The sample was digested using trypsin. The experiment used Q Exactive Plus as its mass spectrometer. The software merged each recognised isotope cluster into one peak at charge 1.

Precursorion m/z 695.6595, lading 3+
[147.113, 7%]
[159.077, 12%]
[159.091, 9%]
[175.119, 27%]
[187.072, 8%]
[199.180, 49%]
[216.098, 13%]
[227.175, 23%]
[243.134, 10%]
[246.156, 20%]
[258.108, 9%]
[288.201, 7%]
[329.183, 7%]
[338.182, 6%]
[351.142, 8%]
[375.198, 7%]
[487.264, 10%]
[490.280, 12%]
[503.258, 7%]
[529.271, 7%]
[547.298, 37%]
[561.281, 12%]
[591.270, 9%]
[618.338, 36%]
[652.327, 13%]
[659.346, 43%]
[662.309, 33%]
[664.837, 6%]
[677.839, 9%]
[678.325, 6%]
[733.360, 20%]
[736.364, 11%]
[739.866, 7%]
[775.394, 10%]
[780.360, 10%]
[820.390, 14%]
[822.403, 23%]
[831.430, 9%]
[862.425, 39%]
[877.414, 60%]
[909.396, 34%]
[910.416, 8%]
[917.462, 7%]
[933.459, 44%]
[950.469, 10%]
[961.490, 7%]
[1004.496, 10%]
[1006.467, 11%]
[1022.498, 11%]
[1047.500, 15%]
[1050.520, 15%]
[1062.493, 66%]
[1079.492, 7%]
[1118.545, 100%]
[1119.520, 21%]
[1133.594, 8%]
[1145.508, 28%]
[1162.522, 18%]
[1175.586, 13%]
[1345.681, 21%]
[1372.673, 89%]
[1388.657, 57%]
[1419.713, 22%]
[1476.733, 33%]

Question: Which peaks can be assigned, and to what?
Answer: 175.119 y1, 246.156 y2, 258.108 int(EGA), 338.182 int(SHL), 490.280 y4, 547.298 y5, 618.338 y6, 733.360 y7, 780.360 b8, 820.390 y8, 877.414 y9, 909.396 b9, 1004.496 b10-H2O, 1006.467 y10, 1022.498 b10, 1062.493 b11-NH3, 1079.492 b11

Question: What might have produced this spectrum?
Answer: ANSHLEGAELGEGSDAGPFAR, near certain, 99%

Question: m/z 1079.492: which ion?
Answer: m/z 1079.492 is due to b11, that is, the first 11 residues (ANSHLEGAELG), charge 1+.

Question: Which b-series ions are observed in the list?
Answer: b8, b9, b10 and b11.